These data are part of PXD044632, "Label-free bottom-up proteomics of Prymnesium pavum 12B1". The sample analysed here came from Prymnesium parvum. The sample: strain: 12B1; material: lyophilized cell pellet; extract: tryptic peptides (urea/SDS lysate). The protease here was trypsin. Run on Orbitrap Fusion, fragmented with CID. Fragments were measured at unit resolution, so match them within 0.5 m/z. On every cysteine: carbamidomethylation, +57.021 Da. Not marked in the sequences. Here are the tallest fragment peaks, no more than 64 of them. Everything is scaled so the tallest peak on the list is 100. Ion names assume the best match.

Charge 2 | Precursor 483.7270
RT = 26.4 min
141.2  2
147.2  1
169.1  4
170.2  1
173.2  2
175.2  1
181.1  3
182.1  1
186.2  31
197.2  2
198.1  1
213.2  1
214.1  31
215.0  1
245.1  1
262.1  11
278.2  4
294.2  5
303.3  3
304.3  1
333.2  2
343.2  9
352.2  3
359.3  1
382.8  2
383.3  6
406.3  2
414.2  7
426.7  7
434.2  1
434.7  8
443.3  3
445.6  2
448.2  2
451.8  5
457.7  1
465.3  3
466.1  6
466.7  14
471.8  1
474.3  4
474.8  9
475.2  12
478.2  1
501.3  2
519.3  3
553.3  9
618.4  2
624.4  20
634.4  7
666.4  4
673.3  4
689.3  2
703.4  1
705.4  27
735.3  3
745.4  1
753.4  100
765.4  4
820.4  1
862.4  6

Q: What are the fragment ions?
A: y1 at 147.2, y2 at 294.2, y5 at 553.3, y6 at 624.4, y7 at 753.4, y8^2 at 426.7, b2 at 214.1, b3 at 343.2, b4 at 414.2, b5 at 501.3, b7 at 673.3, b8 at 820.4, y4-H2O at 448.2, y7-H2O at 735.3, a2 at 186.2, p-H2O^2 at 474.8

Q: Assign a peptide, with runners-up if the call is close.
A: NVEASGDFK (confidence 0.99)

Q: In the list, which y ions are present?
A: y1, y2, y5, y6, y7 and y8.

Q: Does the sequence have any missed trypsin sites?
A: No.

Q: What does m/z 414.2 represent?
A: m/z 414.2 is identified as b4, representing the first 4 residues (NVEA), charge 1+.